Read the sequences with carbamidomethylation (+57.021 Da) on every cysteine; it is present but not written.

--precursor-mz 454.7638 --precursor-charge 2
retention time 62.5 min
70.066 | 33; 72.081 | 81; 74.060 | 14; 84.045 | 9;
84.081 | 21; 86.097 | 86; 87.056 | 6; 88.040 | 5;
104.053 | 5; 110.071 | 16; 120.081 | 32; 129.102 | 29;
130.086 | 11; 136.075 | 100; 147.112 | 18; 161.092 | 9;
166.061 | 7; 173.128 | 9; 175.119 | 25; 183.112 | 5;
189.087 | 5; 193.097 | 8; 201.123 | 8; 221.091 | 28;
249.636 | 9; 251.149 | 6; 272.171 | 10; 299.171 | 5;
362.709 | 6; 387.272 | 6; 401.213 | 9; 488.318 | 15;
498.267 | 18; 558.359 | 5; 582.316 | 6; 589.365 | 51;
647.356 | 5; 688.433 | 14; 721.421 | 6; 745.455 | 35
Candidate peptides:
- YGVTTIVR (0.50)
- YGVTTLVR (0.50)
The I/L forms fit the peaks equally well.
Measured neutral mass: 907.513 Da
Peaks accounted for (best match): imm. Y = 136.075, imm. L/I = 86.097, imm. V = 72.081, y5 = 589.365, y7 = 745.455, b2 = 221.091, y1 = 175.119, y4 = 488.318, y6 = 688.433, imm. T = 74.060, int. VT-CO = 173.128, int. VT = 201.123, a2 = 193.097, y3 = 387.272, int. VT-H2O = 183.112

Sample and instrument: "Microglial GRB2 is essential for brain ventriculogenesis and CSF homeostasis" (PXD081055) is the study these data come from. Organism of origin: Mus musculus. Sample details: material: whole brain; genotype: microglia-specific Grb2 knockout (Cx3cr1-Cre Grb2 fl/fl); health: hydrocephalus. Proteins were subjected to digestion with trypsin. Fragment spectra were generated by HCD and measured on Q Exactive Plus.